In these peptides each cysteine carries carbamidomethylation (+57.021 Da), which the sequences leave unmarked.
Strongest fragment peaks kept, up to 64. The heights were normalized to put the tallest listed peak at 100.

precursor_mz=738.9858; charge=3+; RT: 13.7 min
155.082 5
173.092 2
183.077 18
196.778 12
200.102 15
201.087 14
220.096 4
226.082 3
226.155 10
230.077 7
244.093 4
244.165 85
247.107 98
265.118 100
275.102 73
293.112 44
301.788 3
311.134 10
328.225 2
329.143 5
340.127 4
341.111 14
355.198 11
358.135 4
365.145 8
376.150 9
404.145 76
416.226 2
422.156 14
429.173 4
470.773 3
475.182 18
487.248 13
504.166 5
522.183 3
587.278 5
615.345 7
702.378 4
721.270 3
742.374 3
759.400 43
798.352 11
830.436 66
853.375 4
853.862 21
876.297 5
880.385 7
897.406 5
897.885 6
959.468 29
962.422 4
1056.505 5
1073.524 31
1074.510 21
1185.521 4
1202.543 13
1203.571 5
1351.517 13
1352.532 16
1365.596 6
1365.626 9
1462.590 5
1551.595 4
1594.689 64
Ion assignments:
y2	244.165
y4	487.248
y5	615.345
y6	702.378
y7	759.400
y8	830.436
y9	959.468
y10	1073.524
y12	1365.626
y15	1594.689
y17(2+)	897.406
b2	293.112
b3	422.156
y2-18	226.155
y3-18	355.198
y7-17	742.374
y10-17	1056.505
y11-17	1185.521
y16-17(2+)	853.375
b2-18	275.102
b3-18	404.145
b4-18	475.182
a2	265.118
internal EA-28	173.092
internal EA-18	183.077
internal AQ	200.102
internal EA	201.087
internal EN-18	226.082
internal GGD	230.077
internal EN	244.093
internal EAQ-18	311.134
internal EAQ	329.143
internal QGGD	358.135
internal DYEN	522.183
Leading candidate: EYEAQGGDYENEAGSKNEPK
Chance of being right: 99%
Also possible: n/a
Modified residues: none; Chemical formula: C92H135N25O39; Monoisotopic mass: 2213.9349 Da; Precursor mass error: +0.3 ppm; Matched intensity: 72%; Source protein: Uncharacterized protein (SMACR_03335, A0A8S8ZEV2); Location: 46-65; Observed mass: 2213.936 Da; Order taken from the database: E1-Y2, A4-Q5, G6-D8, Y9-E10, N17-E18, P19-K20

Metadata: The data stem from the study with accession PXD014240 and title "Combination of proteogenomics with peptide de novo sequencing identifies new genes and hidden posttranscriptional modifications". Derived from Sordaria macrospora. Proteogenomics study refining the genome annotation of the model fungus Sordaria macrospora by combining database searches, six-frame translation and de novo peptide sequencing. Wild-type mycelium was grown in different media (BMM, CM, SWG) and for different times (2 to 7 days) to cover developmental and physiological states, including detection of A-to-I RNA editing events. Sample details: strain: R19027 (wild type); genotype: wild type; genome: PRJNA391581; material: mycelium; time: 7 days; medium: BMM liquid medium; method: trypsin digestion, pH 8. Peptides were generated by digestion with trypsin.